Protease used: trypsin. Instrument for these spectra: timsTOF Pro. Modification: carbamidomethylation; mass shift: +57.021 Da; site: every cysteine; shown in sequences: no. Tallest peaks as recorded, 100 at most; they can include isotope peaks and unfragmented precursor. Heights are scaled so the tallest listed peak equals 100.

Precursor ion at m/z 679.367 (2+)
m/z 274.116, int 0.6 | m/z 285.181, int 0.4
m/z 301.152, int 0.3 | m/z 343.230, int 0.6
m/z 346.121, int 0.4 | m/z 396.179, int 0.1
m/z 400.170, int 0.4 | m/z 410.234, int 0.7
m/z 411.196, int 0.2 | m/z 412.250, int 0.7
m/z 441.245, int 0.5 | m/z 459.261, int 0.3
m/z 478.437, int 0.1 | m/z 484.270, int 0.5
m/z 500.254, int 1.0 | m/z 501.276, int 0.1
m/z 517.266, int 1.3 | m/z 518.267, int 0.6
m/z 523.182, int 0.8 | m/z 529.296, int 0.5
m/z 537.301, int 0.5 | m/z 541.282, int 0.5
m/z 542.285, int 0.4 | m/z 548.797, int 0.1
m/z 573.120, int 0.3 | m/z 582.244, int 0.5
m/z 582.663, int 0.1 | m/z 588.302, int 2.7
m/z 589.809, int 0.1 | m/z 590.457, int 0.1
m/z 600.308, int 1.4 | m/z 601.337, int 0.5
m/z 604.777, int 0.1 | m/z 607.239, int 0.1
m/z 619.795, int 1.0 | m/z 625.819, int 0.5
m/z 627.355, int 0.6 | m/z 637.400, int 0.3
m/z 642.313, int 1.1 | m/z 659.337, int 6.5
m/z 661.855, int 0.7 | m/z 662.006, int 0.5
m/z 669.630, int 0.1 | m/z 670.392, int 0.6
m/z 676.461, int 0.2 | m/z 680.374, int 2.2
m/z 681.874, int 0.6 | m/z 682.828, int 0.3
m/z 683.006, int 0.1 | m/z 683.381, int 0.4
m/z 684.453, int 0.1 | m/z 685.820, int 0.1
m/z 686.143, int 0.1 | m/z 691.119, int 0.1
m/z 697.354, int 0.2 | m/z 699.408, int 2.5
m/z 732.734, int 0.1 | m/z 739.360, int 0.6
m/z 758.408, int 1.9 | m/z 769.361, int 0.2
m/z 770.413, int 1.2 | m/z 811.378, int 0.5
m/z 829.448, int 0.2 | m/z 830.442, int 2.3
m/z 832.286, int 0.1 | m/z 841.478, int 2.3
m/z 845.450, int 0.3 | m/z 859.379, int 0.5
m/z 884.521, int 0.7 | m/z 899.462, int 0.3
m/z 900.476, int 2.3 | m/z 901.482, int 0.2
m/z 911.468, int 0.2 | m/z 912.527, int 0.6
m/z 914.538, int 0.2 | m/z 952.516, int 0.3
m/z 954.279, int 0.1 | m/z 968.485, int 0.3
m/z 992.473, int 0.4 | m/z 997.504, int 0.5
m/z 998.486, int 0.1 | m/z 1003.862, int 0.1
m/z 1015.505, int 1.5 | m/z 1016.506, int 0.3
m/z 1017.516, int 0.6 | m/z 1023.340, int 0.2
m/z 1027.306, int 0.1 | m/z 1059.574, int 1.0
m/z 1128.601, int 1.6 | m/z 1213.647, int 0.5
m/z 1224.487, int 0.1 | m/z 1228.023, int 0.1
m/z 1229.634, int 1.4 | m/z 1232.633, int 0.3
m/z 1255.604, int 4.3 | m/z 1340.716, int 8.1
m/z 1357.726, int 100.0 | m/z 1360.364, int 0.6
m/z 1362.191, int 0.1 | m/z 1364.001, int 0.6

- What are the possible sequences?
    KTLDAAVAAAQNGK (99%)

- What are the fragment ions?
  517.266  y5
588.302  y6
659.337  y7
758.408  y8
829.448  y9
900.476  y10
1015.505  y11
1128.601  y12
1229.634  y13
343.230  b3
529.296  b5
699.408  b7
841.478  b9
301.152  y3-NH3
642.313  y7-NH3
997.504  y11-H2O
998.486  y11-NH3
1357.726  p
518.267  y5 13C
901.482  y10 13C
1016.506  y11 13C

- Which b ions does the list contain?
  b3, b5, b7 and b9.

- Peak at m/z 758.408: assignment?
  The peak at m/z 758.408 is y8: the last 8 residues (VAAAQNGK), charge 1+.

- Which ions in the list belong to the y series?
  y5, y6, y7, y8, y9, y10, y11, y12 and y13.